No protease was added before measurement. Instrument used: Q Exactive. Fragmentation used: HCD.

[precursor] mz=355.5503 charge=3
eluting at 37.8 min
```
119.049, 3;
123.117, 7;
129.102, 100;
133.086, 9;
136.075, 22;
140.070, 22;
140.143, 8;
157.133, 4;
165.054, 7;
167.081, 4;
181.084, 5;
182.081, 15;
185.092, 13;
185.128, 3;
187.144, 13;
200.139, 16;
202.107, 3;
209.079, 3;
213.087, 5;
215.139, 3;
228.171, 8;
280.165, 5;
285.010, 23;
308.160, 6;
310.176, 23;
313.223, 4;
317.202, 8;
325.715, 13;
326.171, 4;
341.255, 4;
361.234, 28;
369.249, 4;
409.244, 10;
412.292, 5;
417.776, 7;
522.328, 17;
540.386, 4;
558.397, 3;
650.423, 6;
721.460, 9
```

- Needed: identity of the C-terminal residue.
  Y, that is, tyrosine.

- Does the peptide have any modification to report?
  Negative.

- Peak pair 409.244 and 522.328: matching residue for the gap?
  Gap 113.084: leucine or isoleucine (L/I), residue mass 113.084.

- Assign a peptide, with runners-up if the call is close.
  ETIAKLVKY, high, 99%

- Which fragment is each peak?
  - 182.081: y(1)
- 310.176: y(2)
- 409.244: y(3)
- 522.328: y(4)
- 650.423: y(5)
- 325.715: y(5)^2+
- 721.460: y(6)
- 361.234: y(6)^2+
- 417.776: y(7)^2+
- 317.202: y(5)-NH3^2+
- 213.087: b(2)-H2O
- 326.171: b(3)-H2O
- 313.223: int. IAK
- 341.255: int. KLV
- 412.292: int. AKLV
- 136.075: Imm-Y